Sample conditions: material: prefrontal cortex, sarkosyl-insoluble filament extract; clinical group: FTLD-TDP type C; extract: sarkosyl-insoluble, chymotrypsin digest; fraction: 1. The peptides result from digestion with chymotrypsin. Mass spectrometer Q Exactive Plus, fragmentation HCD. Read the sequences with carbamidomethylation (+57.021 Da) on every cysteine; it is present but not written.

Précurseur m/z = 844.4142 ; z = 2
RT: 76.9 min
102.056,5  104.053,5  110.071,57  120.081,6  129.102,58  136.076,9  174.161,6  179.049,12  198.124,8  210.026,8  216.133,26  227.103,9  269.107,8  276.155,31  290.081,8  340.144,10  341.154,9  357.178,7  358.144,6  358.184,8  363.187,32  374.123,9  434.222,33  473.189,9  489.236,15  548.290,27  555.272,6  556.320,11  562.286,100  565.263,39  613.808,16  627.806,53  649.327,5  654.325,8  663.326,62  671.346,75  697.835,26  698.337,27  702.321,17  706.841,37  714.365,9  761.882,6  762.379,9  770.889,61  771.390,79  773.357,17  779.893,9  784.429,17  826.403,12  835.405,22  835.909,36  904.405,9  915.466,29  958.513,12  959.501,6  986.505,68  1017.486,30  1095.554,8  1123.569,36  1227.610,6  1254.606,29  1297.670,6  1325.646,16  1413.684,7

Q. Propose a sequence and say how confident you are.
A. SNRVVDLMAHMASKE, 99%

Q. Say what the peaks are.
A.
562.286: b10(2+)
771.390: b14(2+) isotope
671.346: b6
986.505: b9
663.326: b12(2+)
770.889: b14(2+)
110.071: imm H
627.806: b11(2+)
565.263: y5
706.841: b13(2+)
835.909: precursor-NH3(2+)
1123.569: b10
434.222: y4
363.187: y3
276.155: y2
1017.486: y9
915.466: b8
1254.606: b11
698.337: b13-H2O(2+) isotope
216.133: int(SK)
697.835: b13-H2O(2+)
835.405: precursor-H2O(2+)
773.357: y7
702.321: y6
784.429: b7
1325.646: b12
958.513: a9
556.320: b5
340.144: int(MAH)
341.154: b3-NH3
904.405: y8
762.379: b14-NH3(2+)
269.107: int(HM)
198.124: int(SK-H2O)
654.325: b6-NH3
358.184: b3
761.882: b14-H2O(2+)
102.056: imm E
104.053: imm M

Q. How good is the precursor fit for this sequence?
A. The computed m/z is 844.4164; the error is therefore -2.6 ppm.

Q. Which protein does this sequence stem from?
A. Glyceraldehyde-3-phosphate dehydrogenase (GAPDH, P04406), residues 321 to 335.